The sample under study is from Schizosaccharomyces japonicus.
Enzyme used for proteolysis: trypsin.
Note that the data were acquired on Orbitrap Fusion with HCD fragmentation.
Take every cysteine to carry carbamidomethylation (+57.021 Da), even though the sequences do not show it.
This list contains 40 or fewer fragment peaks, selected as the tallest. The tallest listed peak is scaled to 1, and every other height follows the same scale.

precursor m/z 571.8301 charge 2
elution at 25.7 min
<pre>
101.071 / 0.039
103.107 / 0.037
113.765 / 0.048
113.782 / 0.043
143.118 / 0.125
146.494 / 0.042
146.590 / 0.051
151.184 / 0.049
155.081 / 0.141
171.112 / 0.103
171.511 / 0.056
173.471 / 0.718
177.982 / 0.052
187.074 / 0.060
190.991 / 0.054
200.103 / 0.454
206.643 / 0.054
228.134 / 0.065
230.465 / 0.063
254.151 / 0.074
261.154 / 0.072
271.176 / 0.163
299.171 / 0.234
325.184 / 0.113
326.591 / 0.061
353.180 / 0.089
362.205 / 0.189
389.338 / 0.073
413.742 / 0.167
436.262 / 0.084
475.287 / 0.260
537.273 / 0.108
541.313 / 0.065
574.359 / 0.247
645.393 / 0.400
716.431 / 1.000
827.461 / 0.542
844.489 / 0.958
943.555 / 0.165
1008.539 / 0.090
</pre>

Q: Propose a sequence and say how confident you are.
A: GAAVQAAVLTNK [high, 99%]

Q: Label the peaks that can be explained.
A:
ion	m/z
y7	716.431
y8	844.489
y8-NH3	827.461
b3	200.103
y6	645.393
y4	475.287
y5	574.359
b4	299.171
y3	362.205
y8-H2O 2+	413.742
y9	943.555
a4	271.176
internal AV-CO	143.118
internal AV	171.112
y2	261.154
internal VQ	228.134
a2	101.071